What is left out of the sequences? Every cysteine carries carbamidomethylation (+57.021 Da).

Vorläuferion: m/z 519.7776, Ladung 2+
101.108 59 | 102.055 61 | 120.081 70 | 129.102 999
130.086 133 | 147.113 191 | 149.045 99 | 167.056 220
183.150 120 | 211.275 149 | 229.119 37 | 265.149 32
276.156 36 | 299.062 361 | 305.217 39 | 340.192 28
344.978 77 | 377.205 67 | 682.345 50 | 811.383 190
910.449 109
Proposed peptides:
1. KVEASFTEK | 0.99
Modified residues: none | Elemental formula: C46H75N11O16 | Calculated mass: 1037.5393 Da | Share of listed intensity explained: 63% | Bond coverage: 6 of 8 | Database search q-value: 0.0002 | Protein: ATP-dependent Clp protease ATP-binding subunit ClpA (clpA, Q0K794) | Measured neutral mass: 1037.541 Da | Order taken from the database: A4-F6
Fragment ions:
  101.108 a1
  102.055 Imm-E
  120.081 Imm-F
  129.102 y1-H2O
  130.086 y1-NH3
  147.113 y1
  276.156 y2
  377.205 y3
  682.345 y6
  811.383 y7
  910.449 y8

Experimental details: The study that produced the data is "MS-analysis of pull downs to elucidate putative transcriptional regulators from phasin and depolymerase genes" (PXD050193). Species sampled: Cupriavidus necator H16. Promoter pull-down assays with crude protein extracts of a Ralstonia eutropha (Cupriavidus necator) H16-derived PHA copolymer-producing strain were used to find putative transcriptional regulators of the phasin gene phaP1 and the depolymerase genes phaZ3 and phaZ5. Extracts came from the growth phase (24 h, basal PHA) and the PHA-accumulation phase (72 h) on canola oil. Biotinylated promoter DNA on streptavidin magnetic beads pulled down proteins from French-press lysates. Eluates were separated by SDS-PAGE, then in-gel reduced, alkylated and trypsin-digested, and desalted on C18 StageTips. Analysis used a 50 cm C18 nanoLC column on a Q Exactive HF, DDA top10 HCD. Sample conditions: strain: Re2058/pCB113 (derived from H16); material: promoter pull-down eluate from crude protein extract; medium: mineral salts medium with canola oil and urea; treatment: promoter DNA pull-down. For digestion, trypsin was used. MS instrument: Q Exactive HF. Where isotope peaks gave a fragment's charge, it was converted to its singly charged m/z.